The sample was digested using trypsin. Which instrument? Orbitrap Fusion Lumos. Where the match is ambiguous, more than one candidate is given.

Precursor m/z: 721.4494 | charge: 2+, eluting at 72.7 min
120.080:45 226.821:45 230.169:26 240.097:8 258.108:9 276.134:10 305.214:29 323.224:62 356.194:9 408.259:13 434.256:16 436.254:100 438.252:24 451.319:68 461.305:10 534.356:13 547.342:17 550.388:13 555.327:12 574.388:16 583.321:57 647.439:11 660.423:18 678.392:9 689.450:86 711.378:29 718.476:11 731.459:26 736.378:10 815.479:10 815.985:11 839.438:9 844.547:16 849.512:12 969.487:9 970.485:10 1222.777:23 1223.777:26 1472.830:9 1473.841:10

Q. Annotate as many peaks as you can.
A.
451.319  y_1
434.256  b_1
547.342  b_2
660.423  b_3
731.459  b_4
844.547  b_5
534.356  y_2-CH4SO
647.439  y_3-CH4SO
718.476  y_4-CH4SO
689.450  precursor-CH4SO(2+)
305.214  cleaved tag

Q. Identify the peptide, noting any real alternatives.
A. (tmtpro)-ELLALM(ox)K(tmtpro) - confident, 99%

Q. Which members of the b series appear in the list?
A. b1, b2, b3, b4 and b5.

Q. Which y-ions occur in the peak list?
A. y1.